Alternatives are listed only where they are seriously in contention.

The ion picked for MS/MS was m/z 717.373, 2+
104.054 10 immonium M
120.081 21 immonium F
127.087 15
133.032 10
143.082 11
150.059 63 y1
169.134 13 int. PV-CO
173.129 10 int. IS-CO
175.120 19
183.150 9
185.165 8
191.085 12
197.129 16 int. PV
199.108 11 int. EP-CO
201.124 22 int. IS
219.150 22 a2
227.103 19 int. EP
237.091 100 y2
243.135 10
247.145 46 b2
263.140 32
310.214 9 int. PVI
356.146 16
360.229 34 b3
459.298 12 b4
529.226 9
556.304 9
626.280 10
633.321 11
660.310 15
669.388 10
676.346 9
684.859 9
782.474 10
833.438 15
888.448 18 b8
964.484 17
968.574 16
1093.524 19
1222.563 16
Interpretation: VFIVGQDEPVISM
Match confidence: 0.99
PTMs: none; Molecular formula: C65H104N14O20S; Theoretical neutral mass: 1432.7272 Da; Cleavages seen: 6 of 12; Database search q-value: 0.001; From protein: Small ribosomal subunit protein eS4 (rps4e, P62428); Position in protein: 232-244; Species: Methanococcus maripaludis; Measured neutral mass: 1432.731 Da; Specificity: one end was not made by the enzyme; Order not shown by the fragments: V1-F2, G5-E8, P9-I11

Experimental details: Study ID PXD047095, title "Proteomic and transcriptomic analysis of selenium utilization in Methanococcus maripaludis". Taxonomy: Methanococcus maripaludis. Conditions of this sample: strain: JJ (DSM 2067); genome: CP026606; material: cells; medium: McSe medium. The digesting enzyme was trypsin. Spectra from Q Exactive, fragmentation method HCD.